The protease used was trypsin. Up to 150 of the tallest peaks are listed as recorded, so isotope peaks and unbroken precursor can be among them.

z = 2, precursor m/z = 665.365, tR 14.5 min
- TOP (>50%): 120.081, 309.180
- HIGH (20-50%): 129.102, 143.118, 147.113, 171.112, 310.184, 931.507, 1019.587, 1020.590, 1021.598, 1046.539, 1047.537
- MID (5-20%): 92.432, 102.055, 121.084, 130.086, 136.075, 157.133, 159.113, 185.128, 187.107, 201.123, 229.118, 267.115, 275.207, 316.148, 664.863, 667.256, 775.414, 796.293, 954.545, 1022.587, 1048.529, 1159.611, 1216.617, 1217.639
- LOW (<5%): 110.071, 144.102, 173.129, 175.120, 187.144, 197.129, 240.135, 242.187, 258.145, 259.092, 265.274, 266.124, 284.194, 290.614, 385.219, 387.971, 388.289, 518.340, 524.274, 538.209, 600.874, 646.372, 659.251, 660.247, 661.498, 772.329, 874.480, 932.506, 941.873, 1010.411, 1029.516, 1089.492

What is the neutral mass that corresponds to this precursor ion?
Taking the proton mass 1.00728 off the m/z and then multiplying by 2 gives 1328.715 Da.

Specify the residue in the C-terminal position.
That is lysine (K).

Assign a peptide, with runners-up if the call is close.
#1 IGLDGVEEELKK 0.99

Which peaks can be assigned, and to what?
102.06 = imm(E), 129.10 = y1-H2O, 130.09 = y1-NH3, 143.12 = a2, 147.11 = y1, 171.11 = b2, 275.21 = y2, 284.19 = b3, 388.29 = y3, 646.37 = y5, 775.41 = y6, 874.48 = y7, 931.51 = y8, 932.51 = y8 13C, 1029.52 = y9-NH3, 1046.54 = y9, 1047.54 = y9 13C, 1159.61 = y10, 1216.62 = y11

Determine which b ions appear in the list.
b2 and b3.

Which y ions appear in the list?
y1, y2, y3, y5, y6, y7, y8, y9, y10 and y11.

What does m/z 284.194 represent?
mz=284.194; ion=b3; description=the first 3 residues (IGL), charge 1+